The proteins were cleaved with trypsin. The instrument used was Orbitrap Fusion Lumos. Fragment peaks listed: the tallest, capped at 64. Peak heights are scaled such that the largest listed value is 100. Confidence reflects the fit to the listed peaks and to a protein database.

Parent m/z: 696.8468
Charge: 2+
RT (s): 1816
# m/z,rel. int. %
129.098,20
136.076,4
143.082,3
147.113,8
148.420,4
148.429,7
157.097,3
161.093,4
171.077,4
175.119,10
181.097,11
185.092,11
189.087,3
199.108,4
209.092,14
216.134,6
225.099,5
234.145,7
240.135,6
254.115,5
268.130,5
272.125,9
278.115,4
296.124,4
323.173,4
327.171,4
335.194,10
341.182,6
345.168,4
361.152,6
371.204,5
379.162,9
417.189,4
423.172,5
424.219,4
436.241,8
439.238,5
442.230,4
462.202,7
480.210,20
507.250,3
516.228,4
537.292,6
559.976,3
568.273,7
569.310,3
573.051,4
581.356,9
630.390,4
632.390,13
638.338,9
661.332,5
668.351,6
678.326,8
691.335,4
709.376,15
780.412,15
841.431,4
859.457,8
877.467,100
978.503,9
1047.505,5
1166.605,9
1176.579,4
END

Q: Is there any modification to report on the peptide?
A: The answer is no.

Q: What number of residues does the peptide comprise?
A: The peptide has 14 residues.

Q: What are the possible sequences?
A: EPSTTPAATTTSTK (very strong, 98%)

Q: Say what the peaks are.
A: internal-AA (143.082) | y1+ (147.113) | internal-PS-CO (157.097) | internal-ST-CO (161.093) | internal-ST-H2O (171.077) | internal-PS (185.092) | internal-ST (189.087) | a2+ (199.108) | b2-H2O+ (209.092) | internal-PAA (240.135) | b3-H2O+ (296.124) | y3+ (335.194) | internal-TPAA (341.182) | y4+ (436.241) | y9++ (439.238) | internal-PAATT (442.230) | b5+ (516.228) | y5+ (537.292) | y6+ (638.338) | y7+ (709.376) | y8+ (780.412) | y9-H2O+ (859.457) | y9+ (877.467) | y10+ (978.503) | y12+ (1166.605)

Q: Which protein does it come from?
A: Minor histocompatibility antigen H13 (g.32499, A0A1B6GIX3, Cuerna arida), residues 361 to 374.